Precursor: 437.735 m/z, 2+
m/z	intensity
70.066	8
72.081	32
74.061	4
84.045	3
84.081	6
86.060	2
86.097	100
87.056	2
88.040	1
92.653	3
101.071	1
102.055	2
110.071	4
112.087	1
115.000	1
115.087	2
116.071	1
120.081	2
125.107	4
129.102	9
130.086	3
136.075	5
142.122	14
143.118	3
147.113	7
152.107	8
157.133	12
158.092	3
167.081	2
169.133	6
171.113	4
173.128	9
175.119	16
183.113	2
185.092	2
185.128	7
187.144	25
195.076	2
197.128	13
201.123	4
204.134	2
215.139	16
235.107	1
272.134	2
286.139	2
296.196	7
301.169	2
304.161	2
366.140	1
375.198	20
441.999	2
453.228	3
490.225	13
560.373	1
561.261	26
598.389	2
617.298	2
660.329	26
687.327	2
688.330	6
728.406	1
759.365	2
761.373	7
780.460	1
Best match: LTVADAER
Certainty: very high
Share of listed intensity explained: 70%; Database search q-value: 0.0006; From protein: Galactose-specific lectin nattectin-like (LOC115585363, A0A671YZV5); Location: 66-73; Protein's organism: Sparus aurata; Measured neutral mass: 873.455 Da; Residues the ladder does not order: none
Interpreted peaks:
72.08: immonium V
74.06: immonium T
84.05: immonium E-H2O
86.10: immonium L/I
88.04: immonium D
102.06: immonium E
112.09: immonium R-NH3
143.12: internal VA-CO
158.09: y1-NH3
171.11: internal VA
173.13: internal TV-CO
175.12: y1
183.11: internal TV-H2O
187.14: a2
197.13: b2-H2O
201.12: internal TV
215.14: b2
286.14: internal VAD
296.20: b3-H2O
304.16: y2
375.20: y3
490.23: y4
561.26: y5
660.33: y6
761.37: y7

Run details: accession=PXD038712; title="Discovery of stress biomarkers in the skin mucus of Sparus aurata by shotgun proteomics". Derived from Sparus aurata. Experimental condition: material: skin mucus; treatment: hypoxia. The digest was prepared with trypsin. Recorded on Q Exactive.